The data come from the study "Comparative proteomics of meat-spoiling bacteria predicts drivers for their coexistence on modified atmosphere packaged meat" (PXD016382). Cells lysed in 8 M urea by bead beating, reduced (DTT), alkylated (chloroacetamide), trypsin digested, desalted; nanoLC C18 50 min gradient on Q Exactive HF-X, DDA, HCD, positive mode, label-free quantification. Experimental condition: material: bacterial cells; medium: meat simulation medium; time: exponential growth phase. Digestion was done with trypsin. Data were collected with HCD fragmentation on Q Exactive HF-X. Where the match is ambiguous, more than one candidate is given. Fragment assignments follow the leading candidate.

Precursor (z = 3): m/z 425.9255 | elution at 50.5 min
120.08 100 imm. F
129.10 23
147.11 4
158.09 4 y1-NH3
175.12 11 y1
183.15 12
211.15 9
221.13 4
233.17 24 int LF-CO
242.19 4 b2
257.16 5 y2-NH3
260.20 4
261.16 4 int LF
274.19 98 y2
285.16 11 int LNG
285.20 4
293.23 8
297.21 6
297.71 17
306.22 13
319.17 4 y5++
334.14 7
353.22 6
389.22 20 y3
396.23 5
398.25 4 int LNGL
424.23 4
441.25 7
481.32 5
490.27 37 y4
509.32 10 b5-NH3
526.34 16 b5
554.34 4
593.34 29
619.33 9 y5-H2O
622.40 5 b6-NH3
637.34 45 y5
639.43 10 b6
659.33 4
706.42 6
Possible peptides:
* LKLNGLFTDVR: very strong
Modified residues: none
Formula: C58H98N16O16
Calculated monoisotopic mass: 1274.7347 Da
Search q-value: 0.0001
Neutral mass: 1274.755 Da
Stretches of unproven order: L1-K2, L3-G5